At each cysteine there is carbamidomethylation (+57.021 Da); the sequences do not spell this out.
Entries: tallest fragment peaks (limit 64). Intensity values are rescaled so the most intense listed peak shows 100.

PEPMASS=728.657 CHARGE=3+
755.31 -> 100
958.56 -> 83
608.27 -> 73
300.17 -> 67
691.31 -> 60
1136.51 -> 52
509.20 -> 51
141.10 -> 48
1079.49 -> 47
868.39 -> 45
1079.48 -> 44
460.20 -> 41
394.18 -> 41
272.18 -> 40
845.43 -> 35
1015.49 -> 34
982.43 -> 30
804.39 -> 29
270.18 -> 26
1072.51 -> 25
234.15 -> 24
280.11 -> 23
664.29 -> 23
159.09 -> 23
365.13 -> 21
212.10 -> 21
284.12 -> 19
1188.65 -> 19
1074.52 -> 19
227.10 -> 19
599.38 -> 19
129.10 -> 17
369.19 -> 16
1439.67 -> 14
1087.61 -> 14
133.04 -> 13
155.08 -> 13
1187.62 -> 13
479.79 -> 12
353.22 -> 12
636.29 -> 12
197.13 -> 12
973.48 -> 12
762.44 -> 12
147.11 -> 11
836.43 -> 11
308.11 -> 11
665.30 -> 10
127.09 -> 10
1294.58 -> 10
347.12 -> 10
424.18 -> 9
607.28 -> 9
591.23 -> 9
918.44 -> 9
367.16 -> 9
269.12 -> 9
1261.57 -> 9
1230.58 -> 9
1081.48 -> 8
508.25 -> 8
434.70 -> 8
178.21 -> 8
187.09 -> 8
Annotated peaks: 147.11 -> y1 +K | 234.15 -> y2 +S | 394.18 -> y3 +C | 509.20 -> y4 +D | 608.27 -> y5 +V | 755.31 -> y6 +M(+15.99) | 868.39 -> y7 +I | 434.70 -> y7²⁺ | 982.43 -> y8 +N | 1079.48 -> y9 +P | 1136.51 -> y10 +G | 1294.58 -> y12 +GT | 300.17 -> b2 +IW | 460.20 -> b3 +C | 607.28 -> b4 +F | 664.29 -> b5 +G | 129.10 -> y1-H2O | 691.31 -> y6-CH4SO | 804.39 -> y7-CH4SO | 918.44 -> y8-CH4SO | 1015.49 -> y9-CH4SO | 1072.51 -> y10-CH4SO | 1230.58 -> y12-CH4SO | 272.18 -> a2 | 127.09 -> int GP-CO | 155.08 -> int GP | 212.10 -> int PN | 227.10 -> int PE | 269.12 -> int GPN | 280.11 -> int CF-CO | 284.12 -> int GPE | 308.11 -> int CF | 347.12 -> int WC | 365.13 -> int CFG | 133.04 -> C(cam) immonium | 159.09 -> W immonium
Putative peptide: IWCFGPEGTGPNIM(+15.99)VDCSK - confident
Calculated mass: 2182.9486 Da; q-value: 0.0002; Neutral mass: 2182.949 Da; Order taken from the database: I1-W2, P6-E7, G8-T9

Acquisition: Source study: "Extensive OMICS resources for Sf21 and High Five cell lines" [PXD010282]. Species listed for the study: Spodoptera frugiperda and Trichoplusia ni. The proteins were cleaved with trypsin. These are deconvoluted peaks, so an ion of higher charge, the precursor included, can appear at its 1+ m/z.